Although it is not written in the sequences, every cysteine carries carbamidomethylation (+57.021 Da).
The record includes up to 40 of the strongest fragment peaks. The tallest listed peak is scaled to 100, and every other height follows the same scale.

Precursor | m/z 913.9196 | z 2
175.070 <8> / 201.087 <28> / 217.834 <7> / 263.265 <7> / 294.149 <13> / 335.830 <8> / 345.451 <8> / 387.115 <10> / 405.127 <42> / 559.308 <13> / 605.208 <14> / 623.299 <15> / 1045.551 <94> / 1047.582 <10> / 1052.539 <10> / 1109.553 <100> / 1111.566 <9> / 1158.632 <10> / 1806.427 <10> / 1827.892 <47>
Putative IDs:
  AESSDDIGGATSISELM[+15.9949]K	90%
Precursor mass error: -0.3 ppm; Share of listed intensity explained: 73%; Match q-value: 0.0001; Protein: Probable glutamine--tRNA ligase (LOC113508384, A0A7E5X451); Order not shown by the fragments: A1-E2, S3-D6, G9-I13, S14-L16, M17-K18
Annotation:
1109.553 y11
1045.551 y11-CH4SO
405.127 internal-SSDD
201.087 b2
623.299 y5
605.208 b6
294.149 y2
559.308 y5-CH4SO
1158.632 y12-CH4SO
1052.539 y10

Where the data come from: The study covers Spodoptera frugiperda and Trichoplusia ni. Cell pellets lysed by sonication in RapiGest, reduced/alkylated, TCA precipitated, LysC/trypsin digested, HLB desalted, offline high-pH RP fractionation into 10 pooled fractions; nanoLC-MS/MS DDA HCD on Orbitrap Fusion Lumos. Experimental condition: strain: High Five; material: cells; extract: tryptic peptides, high pH reversed-phase prefractionated; method: MaxQuant Andromeda peak list, HCD FTMS. The enzyme used for digestion was trypsin. Charge deconvolution was applied to those fragments whose charge was readable.